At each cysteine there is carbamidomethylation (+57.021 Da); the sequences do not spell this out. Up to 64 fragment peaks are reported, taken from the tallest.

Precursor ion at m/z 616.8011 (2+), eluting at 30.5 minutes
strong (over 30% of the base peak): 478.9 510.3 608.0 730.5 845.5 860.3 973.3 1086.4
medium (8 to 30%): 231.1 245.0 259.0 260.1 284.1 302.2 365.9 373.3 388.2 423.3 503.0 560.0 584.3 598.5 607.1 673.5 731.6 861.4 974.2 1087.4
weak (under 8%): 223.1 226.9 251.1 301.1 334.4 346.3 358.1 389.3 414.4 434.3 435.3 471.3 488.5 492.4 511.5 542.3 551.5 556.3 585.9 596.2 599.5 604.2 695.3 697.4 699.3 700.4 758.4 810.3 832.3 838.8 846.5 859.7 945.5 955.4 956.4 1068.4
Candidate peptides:
- (pyro)-QFEDGYHIIK, 99%
Modified residues: cyclisation to pyroglutamate on the N-terminus
Elemental formula: C58H81N13O17
Mass error: +0.3 ppm
Explained intensity: 73%
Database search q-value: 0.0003
Observed mass: 1231.588 Da
Annotation: [(373.3, "y3"), (510.3, "y4"), (673.5, "y5"), (730.5, "y6"), (365.9, "y6^2"), (845.5, "y7"), (423.3, "y7^2"), (259.0, "b2"), (388.2, "b3"), (503.0, "b4"), (560.0, "b5"), (860.3, "b7"), (973.3, "b8"), (1086.4, "b9"), (492.4, "y4-H2O"), (955.4, "b8-H2O"), (1068.4, "b9-H2O"), (231.1, "a2"), (695.3, "a6"), (832.3, "a7"), (608.0, "p-H2O^2"), (731.6, "y6 iso1"), (846.5, "y7 iso1"), (861.4, "b7 iso1"), (1087.4, "b9 iso1")]

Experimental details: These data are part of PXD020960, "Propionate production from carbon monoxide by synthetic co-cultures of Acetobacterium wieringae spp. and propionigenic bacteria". Species listed for the study: Acetobacterium wieringae and Anaerotignum neopropionicum DSM 3847. Experimental condition: strain: Acetobacterium wieringae strain JM + Anaerotignum neopropionicum DSM 3847; material: cell pellet; treatment: carbon monoxide with 20 mM acetate; medium: basal medium with 1 mM formate, 0.1 g/L yeast extract, 20 mM acetate, CO/N2/CO2 (50:30:20) headspace; time: day 4; extract: SDS lysate, in-gel trypsin digest; fraction: gel slice 1. The sample was digested using trypsin. Measured on LTQ Orbitrap (CID). Fragment masses are of low resolution, good to about 0.5 m/z.